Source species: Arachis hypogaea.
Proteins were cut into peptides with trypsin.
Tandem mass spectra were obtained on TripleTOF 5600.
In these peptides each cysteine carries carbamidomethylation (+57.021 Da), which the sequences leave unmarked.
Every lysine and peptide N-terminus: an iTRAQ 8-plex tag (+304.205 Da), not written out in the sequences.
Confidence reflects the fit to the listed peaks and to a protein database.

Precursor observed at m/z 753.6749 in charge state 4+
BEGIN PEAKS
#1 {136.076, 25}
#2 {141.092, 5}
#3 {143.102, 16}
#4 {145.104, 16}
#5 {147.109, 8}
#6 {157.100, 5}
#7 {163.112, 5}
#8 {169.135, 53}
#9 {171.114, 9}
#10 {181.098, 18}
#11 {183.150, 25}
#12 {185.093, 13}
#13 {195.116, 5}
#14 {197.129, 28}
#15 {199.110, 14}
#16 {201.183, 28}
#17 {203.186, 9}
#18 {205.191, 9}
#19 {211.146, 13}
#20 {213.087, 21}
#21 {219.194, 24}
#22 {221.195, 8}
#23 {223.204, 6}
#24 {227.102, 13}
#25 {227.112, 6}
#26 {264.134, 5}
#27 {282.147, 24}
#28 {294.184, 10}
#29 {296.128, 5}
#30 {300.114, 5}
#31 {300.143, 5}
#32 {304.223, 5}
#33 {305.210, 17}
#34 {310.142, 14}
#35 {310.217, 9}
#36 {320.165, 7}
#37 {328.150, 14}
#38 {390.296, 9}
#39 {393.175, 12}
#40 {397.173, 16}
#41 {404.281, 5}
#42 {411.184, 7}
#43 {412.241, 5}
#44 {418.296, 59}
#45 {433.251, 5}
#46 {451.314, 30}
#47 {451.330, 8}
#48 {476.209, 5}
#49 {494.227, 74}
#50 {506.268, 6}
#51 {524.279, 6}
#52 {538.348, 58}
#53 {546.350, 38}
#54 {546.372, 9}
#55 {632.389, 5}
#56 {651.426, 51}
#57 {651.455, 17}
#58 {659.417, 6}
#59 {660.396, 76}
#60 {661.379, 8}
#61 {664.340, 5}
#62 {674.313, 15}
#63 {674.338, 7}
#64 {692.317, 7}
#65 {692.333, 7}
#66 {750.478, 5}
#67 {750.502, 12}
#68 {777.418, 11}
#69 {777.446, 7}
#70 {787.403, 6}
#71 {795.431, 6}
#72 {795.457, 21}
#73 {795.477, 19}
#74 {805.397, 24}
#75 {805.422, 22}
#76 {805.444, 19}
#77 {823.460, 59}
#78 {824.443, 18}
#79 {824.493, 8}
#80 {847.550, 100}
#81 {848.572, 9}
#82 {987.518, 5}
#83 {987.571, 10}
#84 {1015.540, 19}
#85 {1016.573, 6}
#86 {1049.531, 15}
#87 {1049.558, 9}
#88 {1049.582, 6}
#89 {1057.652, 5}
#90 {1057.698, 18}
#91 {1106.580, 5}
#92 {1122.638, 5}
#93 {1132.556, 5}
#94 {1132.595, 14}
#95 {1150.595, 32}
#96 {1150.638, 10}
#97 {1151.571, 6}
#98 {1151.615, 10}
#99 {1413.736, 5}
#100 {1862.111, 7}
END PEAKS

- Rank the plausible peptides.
  * LQNYPETPPSPDPTLPIPVLSK: 99%

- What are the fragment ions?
  * 847.550 = y5+
* 660.396 = b3+
* 823.460 = b4+
* 418.296 = b1+
* 538.348 = y2+
* 651.426 = y3+
* 546.350 = b2+
* 1150.595 = b7+
* 451.314 = y1+
* 136.076 = imm. Y
* 282.147 = internal PPS
* 805.444 = b4-H2O+
* 1057.698 = y7+
* 305.210 = whole tag
* 397.173 = internal PSPD
* 1132.595 = b7-H2O+
* 310.142 = internal PDP
* 328.150 = internal PET
* 750.502 = y4+
* 390.296 = a1+
* 1049.558 = b6+
* 411.184 = internal PDPT
* 1862.111 = y15+
* 264.134 = internal PPS-H2O
* 1413.736 = b10-H2O+

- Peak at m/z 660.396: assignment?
  At m/z 660.396 the ion is b3+, which denotes the first 3 residues (LQN), charge 1+.

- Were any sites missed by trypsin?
  Missed sites: 0.

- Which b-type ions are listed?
  b1, b2, b3, b4, b6 and b7.